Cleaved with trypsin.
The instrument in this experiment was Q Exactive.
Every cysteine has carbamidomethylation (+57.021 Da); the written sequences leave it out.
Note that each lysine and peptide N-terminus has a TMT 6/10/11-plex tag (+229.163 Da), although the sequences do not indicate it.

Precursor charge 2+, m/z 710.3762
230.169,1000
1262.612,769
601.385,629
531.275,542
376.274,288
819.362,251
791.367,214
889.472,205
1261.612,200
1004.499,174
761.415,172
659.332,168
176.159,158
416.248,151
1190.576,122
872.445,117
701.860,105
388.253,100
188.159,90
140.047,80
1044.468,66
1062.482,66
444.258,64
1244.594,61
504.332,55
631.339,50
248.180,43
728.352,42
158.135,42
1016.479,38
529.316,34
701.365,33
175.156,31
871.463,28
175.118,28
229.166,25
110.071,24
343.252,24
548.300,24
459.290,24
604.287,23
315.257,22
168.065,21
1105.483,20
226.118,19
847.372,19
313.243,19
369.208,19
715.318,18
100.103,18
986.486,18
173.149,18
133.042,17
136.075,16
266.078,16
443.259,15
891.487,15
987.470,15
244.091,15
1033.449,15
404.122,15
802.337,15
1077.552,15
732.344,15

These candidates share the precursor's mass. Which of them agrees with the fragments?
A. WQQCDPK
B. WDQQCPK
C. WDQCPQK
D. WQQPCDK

Candidate C, WDQCPQK.

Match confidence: almost certain
Identified fragments: 133.042: imm(C(cam)); 226.118: int(PQ); 230.169: tag ion; 244.091: int(DQ); 376.274: y(1); 388.253: a(1); 404.122: int(DQC); 416.248: b(1); 504.332: y(2); 531.275: b(2); 601.385: y(3); 631.339: a(3); 659.332: b(3); 701.365: prec-H2O^2; 701.860: prec-NH3^2; 761.415: y(4); 791.367: a(4); 802.337: b(4)-NH3; 819.362: b(4); 872.445: y(5)-NH3; 889.472: y(5); 986.486: y(6)-H2O; 987.470: y(6)-NH3; 1004.499: y(6); 1016.479: a(6); 1044.468: b(6)